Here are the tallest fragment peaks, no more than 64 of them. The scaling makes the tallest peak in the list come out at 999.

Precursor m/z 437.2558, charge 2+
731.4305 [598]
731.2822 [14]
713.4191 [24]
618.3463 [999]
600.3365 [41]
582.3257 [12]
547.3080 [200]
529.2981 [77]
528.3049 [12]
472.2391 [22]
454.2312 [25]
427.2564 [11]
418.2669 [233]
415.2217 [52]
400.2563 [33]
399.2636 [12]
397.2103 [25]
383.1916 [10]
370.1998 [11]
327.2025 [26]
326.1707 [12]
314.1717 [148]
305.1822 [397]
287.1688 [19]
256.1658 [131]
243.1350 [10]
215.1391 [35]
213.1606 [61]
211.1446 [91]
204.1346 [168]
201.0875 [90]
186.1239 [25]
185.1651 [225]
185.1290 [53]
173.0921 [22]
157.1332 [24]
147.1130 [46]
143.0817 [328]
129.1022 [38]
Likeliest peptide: (+43.01)-VIAELTGK
Conf.: probable, 85%
Lower-ranked matches: anything else (unlikely, 15%)
Mods: carbamylation on the N-terminus
Calculated mass: 872.4967 Da
Error: +0.4 ppm
Bond coverage: 7 of 7
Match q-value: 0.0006
Source protein: Large ribosomal subunit protein P2 (LOC113502816, A0A7E5WJL7)
Residues: 42-49
Neutral mass: 872.497 Da
Order not fixed by the main ion series: none
Marked peaks: y1-H2O+ = 129.1022; b1+ = 143.0817; y1+ = 147.1130; int(IA-CO) = 157.1332; int(AE-CO) = 173.0921; int(IA) = 185.1290; y2-H2O+ = 186.1239; int(AE) = 201.0875; y2+ = 204.1346; int(LT) = 215.1391; int(EL) = 243.1350; b2+ = 256.1658; y3-H2O+ = 287.1688; y3+ = 305.1822; int(IAE) = 314.1717; b3+ = 327.2025; y4-H2O+ = 400.2563; int(AELT) = 415.2217; y4+ = 418.2669; int(IAEL) = 427.2564; y5-H2O+ = 529.2981; y5+ = 547.3080; y6-H2O+ = 600.3365; y6+ = 618.3463; y7-H2O+ = 713.4191; y7+ = 731.4305

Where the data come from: The study covers Spodoptera frugiperda and Trichoplusia ni. The sample: strain: High Five; material: cells; extract: tryptic peptides, high pH reversed-phase prefractionated; method: MaxQuant Andromeda peak list, HCD FTMS. The peptides result from digestion with trypsin. Where isotope peaks gave a fragment's charge, it was converted to its singly charged m/z.